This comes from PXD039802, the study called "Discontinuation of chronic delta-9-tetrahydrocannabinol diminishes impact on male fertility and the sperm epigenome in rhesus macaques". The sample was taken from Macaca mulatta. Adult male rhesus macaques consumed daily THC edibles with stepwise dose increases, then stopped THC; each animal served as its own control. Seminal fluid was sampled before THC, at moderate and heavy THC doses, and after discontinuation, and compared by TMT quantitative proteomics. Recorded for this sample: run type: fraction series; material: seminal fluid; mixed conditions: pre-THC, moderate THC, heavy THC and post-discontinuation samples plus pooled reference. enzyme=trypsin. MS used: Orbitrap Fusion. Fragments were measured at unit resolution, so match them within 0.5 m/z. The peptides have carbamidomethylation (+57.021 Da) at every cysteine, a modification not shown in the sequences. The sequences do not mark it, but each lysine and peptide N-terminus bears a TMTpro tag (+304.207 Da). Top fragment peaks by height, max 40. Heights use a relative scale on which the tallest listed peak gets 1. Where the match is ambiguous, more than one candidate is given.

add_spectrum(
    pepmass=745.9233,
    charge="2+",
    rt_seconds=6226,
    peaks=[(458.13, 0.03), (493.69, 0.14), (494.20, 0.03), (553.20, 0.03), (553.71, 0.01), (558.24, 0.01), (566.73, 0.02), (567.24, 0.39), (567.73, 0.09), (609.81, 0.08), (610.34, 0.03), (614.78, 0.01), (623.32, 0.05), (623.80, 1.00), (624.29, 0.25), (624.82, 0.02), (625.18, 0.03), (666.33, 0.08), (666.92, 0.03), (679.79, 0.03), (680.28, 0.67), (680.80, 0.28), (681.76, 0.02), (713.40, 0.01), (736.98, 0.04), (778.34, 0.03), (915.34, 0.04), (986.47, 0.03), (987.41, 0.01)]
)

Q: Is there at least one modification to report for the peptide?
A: No, none to report.

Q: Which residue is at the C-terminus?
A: That is leucine or isoleucine (L/I).

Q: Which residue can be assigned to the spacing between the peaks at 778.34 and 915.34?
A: They sit 137.00 apart, and that matches histidine (H) (residue mass 137.06).

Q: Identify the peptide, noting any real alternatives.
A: {"QVMDHAFLLL": "confident"}

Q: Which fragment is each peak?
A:
493.69 → b6++
567.24 → b7++
623.80 → b8++
680.28 → b9++
736.98 → precursor-H2O++
778.34 → b4
915.34 → b5
986.47 → b6
987.41 → b6 isotope

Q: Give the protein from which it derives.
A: Protein-glutamine gamma-glutamyltransferase 4 (TGM4, A0A5F8AHV0), residues 449 to 458; the same sequence is also encoded elsewhere (other genes: 1).

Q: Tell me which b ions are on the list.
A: b4, b5, b6, b7, b8 and b9.

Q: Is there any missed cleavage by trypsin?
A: Zero.